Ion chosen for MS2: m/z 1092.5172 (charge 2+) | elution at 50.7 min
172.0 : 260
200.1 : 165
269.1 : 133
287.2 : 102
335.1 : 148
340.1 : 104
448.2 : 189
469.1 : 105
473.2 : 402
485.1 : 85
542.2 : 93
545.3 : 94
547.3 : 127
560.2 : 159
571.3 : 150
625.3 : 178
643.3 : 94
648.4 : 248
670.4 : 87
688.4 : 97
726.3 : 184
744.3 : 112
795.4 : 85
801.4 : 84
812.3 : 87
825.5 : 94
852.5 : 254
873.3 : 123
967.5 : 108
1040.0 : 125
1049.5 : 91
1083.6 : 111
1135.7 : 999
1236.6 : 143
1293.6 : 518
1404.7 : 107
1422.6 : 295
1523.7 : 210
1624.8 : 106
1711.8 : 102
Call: [Carbamidomethyl]-AASADSTTEGTPADGFTVLSTK (likely)
Measured neutral mass: 2183.020 Da
Marked peaks: 172.0 is a2; 200.1 is b2; 269.1 is b3-H2O; 287.2 is b3; 335.1 is y3; 340.1 is b4-H2O; 448.2 is y4; 473.2 is b5; 542.2 is b6-H2O; 547.3 is y5; 560.2 is b6; 643.3 is b7-H2O; 648.4 is y6; 744.3 is b8-H2O; 795.4 is y7; 852.5 is y8; 873.3 is b9-H2O; 967.5 is y9; 1049.5 is b11; 1083.6 is precursor-H2O^2; 1135.7 is y11; 1236.6 is y12; 1293.6 is y13; 1404.7 is y14-H2O; 1422.6 is y14; 1523.7 is y15; 1624.8 is y16; 1711.8 is y17

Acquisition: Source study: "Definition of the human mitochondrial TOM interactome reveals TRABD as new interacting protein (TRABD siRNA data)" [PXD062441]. The sample analysed here came from Homo sapiens. Conditions of this sample: strain: HEK293 Flp-In T-REx; material: whole cell lysate; medium: SILAC DMEM high glucose with 10% dialyzed FBS; time: 72 h after siRNA transfection; silac mix: TRABD siRNA versus non-targeting siRNA. Peptides were generated by digestion with trypsin. Fragmentation was carried out by HCD, with Orbitrap Ascend as the instrument. MS2 resolution: low (0.5 m/z tolerance).